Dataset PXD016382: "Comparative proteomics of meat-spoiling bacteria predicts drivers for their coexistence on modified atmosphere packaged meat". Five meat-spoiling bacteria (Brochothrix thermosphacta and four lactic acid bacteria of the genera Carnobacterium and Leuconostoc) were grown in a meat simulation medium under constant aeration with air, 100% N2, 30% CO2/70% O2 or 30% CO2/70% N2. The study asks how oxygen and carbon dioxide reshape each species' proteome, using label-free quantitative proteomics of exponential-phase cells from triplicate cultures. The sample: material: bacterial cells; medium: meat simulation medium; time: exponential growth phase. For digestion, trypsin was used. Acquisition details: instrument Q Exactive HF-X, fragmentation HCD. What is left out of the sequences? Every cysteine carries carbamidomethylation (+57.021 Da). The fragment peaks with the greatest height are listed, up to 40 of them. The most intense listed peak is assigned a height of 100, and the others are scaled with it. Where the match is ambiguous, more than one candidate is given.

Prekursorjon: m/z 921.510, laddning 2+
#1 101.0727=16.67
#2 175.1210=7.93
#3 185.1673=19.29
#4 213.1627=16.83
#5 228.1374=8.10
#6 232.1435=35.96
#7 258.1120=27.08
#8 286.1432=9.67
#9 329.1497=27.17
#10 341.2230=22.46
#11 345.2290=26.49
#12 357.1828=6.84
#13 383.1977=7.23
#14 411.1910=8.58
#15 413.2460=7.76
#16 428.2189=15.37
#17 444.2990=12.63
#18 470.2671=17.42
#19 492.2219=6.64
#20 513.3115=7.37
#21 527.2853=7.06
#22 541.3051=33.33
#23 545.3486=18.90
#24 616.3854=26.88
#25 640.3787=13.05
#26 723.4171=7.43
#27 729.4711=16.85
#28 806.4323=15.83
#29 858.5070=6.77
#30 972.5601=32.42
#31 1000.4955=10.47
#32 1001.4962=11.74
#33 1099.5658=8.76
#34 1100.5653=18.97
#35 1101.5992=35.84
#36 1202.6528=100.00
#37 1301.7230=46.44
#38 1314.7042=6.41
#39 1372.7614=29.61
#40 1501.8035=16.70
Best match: LVQEAVTENEIATVIGR (firm)
Mods: none | Elemental formula: C79H136N22O28 | Cleavages seen: 14 of 16 | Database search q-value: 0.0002 | Source protein: Chaperone protein ClpB (clpB, A0AAW9JUB3) | Position in protein: 532-548 | Neutral mass: 1841.005 Da
Annotation: 101.0727 Imm-Q; 175.1210 y1; 185.1673 a2; 213.1627 b2; 228.1374 int(VQ); 232.1435 y2; 258.1120 int(QE); 329.1497 int(QEA); 341.2230 b3; 345.2290 y3; 357.1828 int(VQE); 428.2189 int(VQEA); 444.2990 y4; 470.2671 b4; 513.3115 a5; 541.3051 b5; 545.3486 y5; 616.3854 y6; 640.3787 b6; 723.4171 b7-18; 729.4711 y7; 806.4323 y15-18^2; 972.5601 y9; 1101.5992 y10; 1202.6528 y11; 1301.7230 y12; 1372.7614 y13; 1501.8035 y14